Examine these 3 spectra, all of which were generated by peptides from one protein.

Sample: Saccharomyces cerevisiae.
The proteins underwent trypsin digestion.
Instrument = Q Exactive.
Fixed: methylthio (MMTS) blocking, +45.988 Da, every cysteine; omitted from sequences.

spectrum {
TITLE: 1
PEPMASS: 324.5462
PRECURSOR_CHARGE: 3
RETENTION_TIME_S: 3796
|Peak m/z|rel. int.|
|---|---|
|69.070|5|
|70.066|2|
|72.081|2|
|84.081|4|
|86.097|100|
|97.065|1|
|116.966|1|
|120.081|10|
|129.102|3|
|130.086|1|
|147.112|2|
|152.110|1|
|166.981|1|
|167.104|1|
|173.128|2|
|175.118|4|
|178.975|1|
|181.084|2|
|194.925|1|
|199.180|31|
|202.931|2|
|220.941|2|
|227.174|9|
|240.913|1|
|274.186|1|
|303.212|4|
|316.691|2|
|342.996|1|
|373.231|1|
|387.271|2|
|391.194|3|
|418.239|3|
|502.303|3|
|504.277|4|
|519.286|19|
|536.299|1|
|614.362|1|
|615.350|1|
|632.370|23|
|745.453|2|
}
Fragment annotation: [(86.097, "immonium L/I"), (199.180, "a(2)"), (632.370, "y(5)"), (519.286, "y(4)"), (227.174, "b(2)"), (303.212, "y(2)"), (84.081, "immonium K-NH3"), (418.239, "y(3)"), (129.102, "y(1)-H2O"), (147.112, "y(1)"), (316.691, "y(5)²⁺"), (745.453, "y(6)"), (614.362, "y(5)-H2O"), (373.231, "y(6)²⁺"), (130.086, "y(1)-NH3"), (152.110, "y(2)²⁺")]
Rank 1: ILIITDRK
Match confidence: secure

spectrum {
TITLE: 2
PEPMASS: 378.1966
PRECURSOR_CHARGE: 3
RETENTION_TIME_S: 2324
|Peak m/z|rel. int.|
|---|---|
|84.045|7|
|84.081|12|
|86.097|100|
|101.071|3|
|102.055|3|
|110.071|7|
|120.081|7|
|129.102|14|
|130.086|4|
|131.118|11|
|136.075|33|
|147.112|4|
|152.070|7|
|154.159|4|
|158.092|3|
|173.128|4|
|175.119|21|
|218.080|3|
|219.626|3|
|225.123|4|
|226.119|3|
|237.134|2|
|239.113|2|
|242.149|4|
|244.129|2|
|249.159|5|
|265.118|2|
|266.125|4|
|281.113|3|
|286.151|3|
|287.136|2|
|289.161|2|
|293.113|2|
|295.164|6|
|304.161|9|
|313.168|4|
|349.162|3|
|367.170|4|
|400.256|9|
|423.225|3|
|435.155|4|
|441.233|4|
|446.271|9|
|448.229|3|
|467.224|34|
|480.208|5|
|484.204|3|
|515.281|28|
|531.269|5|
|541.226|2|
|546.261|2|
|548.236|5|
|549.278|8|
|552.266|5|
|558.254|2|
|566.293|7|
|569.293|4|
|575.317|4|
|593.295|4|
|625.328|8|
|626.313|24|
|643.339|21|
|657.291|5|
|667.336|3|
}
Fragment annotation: [(467.224, "y(3)"), (136.075, "immonium Y"), (175.119, "y(1)"), (304.161, "y(2)"), (549.278, "b(6)-H2O"), (566.293, "y(4)"), (110.071, "immonium H"), (84.045, "immonium E-H2O"), (531.269, "y(9)²⁺"), (266.125, "b(3)"), (367.170, "b(4)"), (667.336, "y(5)"), (102.055, "immonium E"), (101.071, "a(2)"), (158.092, "y(1)-NH3"), (349.162, "b(4)-H2O"), (286.151, "y(2)-H2O"), (448.229, "b(5)-H2O"), (287.136, "y(2)-NH3")]
Rank 1: AGHTVTVYER
Match confidence: secure

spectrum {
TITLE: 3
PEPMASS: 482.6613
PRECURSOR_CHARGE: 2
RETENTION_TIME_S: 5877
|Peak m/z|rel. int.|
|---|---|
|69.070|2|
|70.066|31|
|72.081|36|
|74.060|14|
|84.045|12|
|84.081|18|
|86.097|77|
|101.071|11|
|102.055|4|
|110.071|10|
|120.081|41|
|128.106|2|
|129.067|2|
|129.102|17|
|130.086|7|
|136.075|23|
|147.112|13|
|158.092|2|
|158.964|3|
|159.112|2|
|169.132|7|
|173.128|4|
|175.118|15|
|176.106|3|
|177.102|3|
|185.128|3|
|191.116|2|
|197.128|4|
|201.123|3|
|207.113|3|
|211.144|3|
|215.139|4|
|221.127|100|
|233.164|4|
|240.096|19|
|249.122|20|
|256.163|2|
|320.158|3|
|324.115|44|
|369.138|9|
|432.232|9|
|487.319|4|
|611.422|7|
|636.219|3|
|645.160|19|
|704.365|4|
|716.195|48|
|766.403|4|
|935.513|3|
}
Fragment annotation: [(221.127, "a(2)"), (716.195, "y(6)"), (324.115, "y(2)"), (120.081, "immonium F"), (249.122, "b(2)"), (645.160, "y(5)"), (175.118, "y(1)"), (74.060, "a(1)"), (320.158, "b(3)"), (158.092, "y(1)-NH3")]
Rank 1: TFACGDCR
Match confidence: probable

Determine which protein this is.
Glutamate synthase [NADH] (GLT1, Q12680).